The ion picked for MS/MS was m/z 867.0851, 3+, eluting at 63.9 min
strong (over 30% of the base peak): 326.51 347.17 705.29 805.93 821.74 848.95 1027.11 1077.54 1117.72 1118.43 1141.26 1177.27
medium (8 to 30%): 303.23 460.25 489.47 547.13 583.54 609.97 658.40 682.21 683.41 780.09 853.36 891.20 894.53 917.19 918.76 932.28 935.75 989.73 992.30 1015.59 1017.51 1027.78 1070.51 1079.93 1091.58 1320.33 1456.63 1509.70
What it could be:
- TAVGLSEM[Oxidation]AAEAAYQTGADQASITAR: good, 90%
PTMs: oxidation on M8
Chemical formula: C107H175N31O42S
Calculated monoisotopic mass: 2598.2232 Da
Share of listed intensity explained: 37%
Taxon: Homo sapiens
Termini: one end was not made by the enzyme
Matched peaks:
y3: 347.17
y4: 460.25
y5: 547.13
b13 2+ or y12 2+: 609.97
b7: 658.40
b14-H2O 2+ or y13-H2O 2+: 682.21
b16 2+: 805.93
y17-H2O 2+: 853.36
y9: 932.28
b21 2+: 1027.11
b22 2+ or y21-H2O 2+: 1070.51
y21 2+: 1079.93
b24 2+: 1177.27
b15: 1509.70

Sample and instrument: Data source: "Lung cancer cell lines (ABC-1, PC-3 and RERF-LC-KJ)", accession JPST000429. Source organism: Homo sapiens. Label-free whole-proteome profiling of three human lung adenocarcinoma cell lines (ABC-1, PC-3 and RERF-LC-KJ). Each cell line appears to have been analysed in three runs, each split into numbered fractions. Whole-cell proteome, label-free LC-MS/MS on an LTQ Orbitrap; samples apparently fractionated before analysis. Recorded for this sample: strain: RERF-LC-KJ; material: cells; health: lung adenocarcinoma. Enzymatic digestion was performed using trypsin. Spectra were acquired by CID fragmentation; the instrument was LTQ Orbitrap. Fragment m/z values are accurate only to about 0.5.